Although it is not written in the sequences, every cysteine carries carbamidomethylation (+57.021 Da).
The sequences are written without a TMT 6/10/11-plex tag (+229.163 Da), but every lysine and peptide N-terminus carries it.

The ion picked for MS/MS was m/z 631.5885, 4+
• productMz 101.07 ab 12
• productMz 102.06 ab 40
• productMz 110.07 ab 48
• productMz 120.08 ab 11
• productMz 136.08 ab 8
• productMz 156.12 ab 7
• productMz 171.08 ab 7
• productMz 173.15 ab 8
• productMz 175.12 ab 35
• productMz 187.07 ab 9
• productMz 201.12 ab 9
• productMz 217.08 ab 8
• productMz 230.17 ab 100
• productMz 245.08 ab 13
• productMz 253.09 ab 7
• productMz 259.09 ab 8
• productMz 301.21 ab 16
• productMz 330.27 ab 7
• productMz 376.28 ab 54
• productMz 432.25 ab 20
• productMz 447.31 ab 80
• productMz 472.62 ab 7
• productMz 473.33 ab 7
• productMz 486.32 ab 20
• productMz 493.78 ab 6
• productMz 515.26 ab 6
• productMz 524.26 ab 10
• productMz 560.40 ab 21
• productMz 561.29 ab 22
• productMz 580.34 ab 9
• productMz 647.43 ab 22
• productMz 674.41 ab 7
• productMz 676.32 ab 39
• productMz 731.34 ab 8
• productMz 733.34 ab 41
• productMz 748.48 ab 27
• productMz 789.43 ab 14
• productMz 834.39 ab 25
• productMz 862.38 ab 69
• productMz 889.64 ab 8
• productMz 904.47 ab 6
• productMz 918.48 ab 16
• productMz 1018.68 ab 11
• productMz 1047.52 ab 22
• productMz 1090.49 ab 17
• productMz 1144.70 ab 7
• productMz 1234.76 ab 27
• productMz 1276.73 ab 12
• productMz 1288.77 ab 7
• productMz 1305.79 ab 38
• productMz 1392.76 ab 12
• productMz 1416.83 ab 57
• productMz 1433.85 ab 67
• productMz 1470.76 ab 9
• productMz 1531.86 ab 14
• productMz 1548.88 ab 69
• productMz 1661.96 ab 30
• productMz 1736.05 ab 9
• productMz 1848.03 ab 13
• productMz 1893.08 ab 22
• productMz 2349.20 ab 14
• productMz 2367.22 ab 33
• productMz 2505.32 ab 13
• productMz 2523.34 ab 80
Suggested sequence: AMEN(deam)GEIDQASEEKKR
How sure: 99%
PTMs: deamidation on N4; Molecular formula: C97[13C]12H182N25[15N]3O37S; Matched intensity: 61%; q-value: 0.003; Species: Homo sapiens; Neutral mass: 2522.325 Da
Fragment annotation:
• productMz 101.07 ab 12 annotation imm Q
• productMz 102.06 ab 40 annotation imm E
• productMz 110.07 ab 48 annotation n/a
• productMz 120.08 ab 11 annotation n/a
• productMz 136.08 ab 8 annotation n/a
• productMz 156.12 ab 7 annotation n/a
• productMz 171.08 ab 7 annotation n/a
• productMz 173.15 ab 8 annotation n/a
• productMz 175.12 ab 35 annotation y(1)
• productMz 187.07 ab 9 annotation internal GE
• productMz 201.12 ab 9 annotation n/a
• productMz 217.08 ab 8 annotation internal SE
• productMz 230.17 ab 100 annotation intact tag
• productMz 245.08 ab 13 annotation internal EN(deam)
• productMz 253.09 ab 7 annotation n/a
• productMz 259.09 ab 8 annotation internal EE
• productMz 301.21 ab 16 annotation b(1)
• productMz 330.27 ab 7 annotation n/a
• productMz 376.28 ab 54 annotation n/a
• productMz 432.25 ab 20 annotation b(2)
• productMz 447.31 ab 80 annotation n/a
• productMz 472.62 ab 7 annotation n/a
• productMz 473.33 ab 7 annotation n/a
• productMz 486.32 ab 20 annotation n/a
• productMz 493.78 ab 6 annotation n/a
• productMz 515.26 ab 6 annotation n/a
• productMz 524.26 ab 10 annotation n/a
• productMz 560.40 ab 21 annotation n/a
• productMz 561.29 ab 22 annotation b(3)
• productMz 580.34 ab 9 annotation n/a
• productMz 647.43 ab 22 annotation n/a
• productMz 674.41 ab 7 annotation n/a
• productMz 676.32 ab 39 annotation b(4)
• productMz 731.34 ab 8 annotation n/a
• productMz 733.34 ab 41 annotation b(5)
• productMz 748.48 ab 27 annotation n/a
• productMz 789.43 ab 14 annotation n/a
• productMz 834.39 ab 25 annotation a(6)
• productMz 862.38 ab 69 annotation b(6)
• productMz 889.64 ab 8 annotation y(3)
• productMz 904.47 ab 6 annotation n/a
• productMz 918.48 ab 16 annotation n/a
• productMz 1018.68 ab 11 annotation y(4)
• productMz 1047.52 ab 22 annotation n/a
• productMz 1090.49 ab 17 annotation b(8)
• productMz 1144.70 ab 7 annotation n/a
• productMz 1234.76 ab 27 annotation y(6)
• productMz 1276.73 ab 12 annotation n/a
• productMz 1288.77 ab 7 annotation y(7)-NH3
• productMz 1305.79 ab 38 annotation y(7)
• productMz 1392.76 ab 12 annotation n/a
• productMz 1416.83 ab 57 annotation y(8)-NH3
• productMz 1433.85 ab 67 annotation y(8)
• productMz 1470.76 ab 9 annotation n/a
• productMz 1531.86 ab 14 annotation y(9)-NH3
• productMz 1548.88 ab 69 annotation y(9)
• productMz 1661.96 ab 30 annotation y(10)
• productMz 1736.05 ab 9 annotation n/a
• productMz 1848.03 ab 13 annotation y(12)
• productMz 1893.08 ab 22 annotation n/a
• productMz 2349.20 ab 14 annotation n/a
• productMz 2367.22 ab 33 annotation n/a
• productMz 2505.32 ab 13 annotation n/a
• productMz 2523.34 ab 80 annotation prec

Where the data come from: The biological source of the sample is Homo sapiens. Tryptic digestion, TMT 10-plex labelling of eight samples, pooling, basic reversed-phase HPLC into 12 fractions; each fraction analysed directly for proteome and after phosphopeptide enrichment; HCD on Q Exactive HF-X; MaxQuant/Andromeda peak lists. The protein sample was treated with trypsin for digestion. The peptides were measured on Q Exactive HF-X. Peaks come from MaxQuant's processed lists, in which most multiply charged fragments are given as 1+.